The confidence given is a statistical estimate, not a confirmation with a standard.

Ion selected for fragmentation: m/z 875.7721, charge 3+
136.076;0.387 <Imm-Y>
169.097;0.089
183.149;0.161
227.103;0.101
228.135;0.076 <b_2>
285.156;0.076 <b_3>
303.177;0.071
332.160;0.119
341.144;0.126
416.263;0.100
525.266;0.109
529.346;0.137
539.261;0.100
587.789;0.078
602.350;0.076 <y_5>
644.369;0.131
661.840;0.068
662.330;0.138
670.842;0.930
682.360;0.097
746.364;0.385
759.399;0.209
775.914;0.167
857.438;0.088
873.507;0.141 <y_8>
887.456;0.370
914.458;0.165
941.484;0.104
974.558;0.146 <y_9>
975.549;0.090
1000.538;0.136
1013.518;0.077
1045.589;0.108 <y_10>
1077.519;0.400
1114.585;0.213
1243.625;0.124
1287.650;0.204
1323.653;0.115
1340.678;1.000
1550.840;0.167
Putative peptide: INGFTYVKTDYDYATGTLNIVEK 0.90
Modifications: none; Molecular formula: C120H181N27O39; Bonds covered: 6 of 22; Taxon: Eubacterium maltosivorans
Likely interfering peptide: M[Oxidation]KGWQVPAYPLPENLQDDIIQR (3+), giving y_2 303.18, y_3 416.26, y_4 529.35, y_5 644.37, b_6 746.36, y_6 759.40, y_7 887.46, b_8 914.46, y_8 1000.54, b_9 1077.52, y_9 1114.59, y_10 1243.63, b_11 1287.65, y_11 1340.68

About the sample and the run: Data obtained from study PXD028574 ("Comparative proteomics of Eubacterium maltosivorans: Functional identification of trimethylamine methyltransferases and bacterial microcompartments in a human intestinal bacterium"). Species: Eubacterium maltosivorans. Sample details: material: cells; medium: basal medium with 2.5 g/L peptone and 2.5 g/L yeast extract; treatment: carnitine; dose: 20 mM; time: late exponential phase. Enzyme used for proteolysis: trypsin. How were the spectra acquired? On Orbitrap Exploris 480, using HCD.